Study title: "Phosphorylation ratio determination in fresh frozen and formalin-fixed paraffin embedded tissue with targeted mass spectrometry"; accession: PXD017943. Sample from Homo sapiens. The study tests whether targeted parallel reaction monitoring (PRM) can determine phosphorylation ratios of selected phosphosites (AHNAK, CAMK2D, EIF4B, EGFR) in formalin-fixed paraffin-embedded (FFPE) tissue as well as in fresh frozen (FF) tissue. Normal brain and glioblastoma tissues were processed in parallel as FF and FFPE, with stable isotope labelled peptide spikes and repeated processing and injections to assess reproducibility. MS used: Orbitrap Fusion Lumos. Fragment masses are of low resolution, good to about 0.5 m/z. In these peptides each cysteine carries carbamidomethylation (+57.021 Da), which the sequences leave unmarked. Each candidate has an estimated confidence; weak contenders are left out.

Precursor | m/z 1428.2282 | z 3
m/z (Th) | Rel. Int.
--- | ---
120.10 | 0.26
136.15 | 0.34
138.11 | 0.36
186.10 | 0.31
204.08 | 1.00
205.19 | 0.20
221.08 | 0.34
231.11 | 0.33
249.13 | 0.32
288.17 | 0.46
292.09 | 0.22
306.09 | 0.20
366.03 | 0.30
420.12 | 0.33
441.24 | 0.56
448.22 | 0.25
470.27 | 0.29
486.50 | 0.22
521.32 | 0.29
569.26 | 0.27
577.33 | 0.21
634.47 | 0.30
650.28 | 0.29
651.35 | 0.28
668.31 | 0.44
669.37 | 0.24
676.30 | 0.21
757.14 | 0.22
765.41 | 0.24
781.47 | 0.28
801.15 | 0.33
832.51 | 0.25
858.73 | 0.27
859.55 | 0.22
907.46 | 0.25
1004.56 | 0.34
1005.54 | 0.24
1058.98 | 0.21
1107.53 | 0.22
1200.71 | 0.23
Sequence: unidentified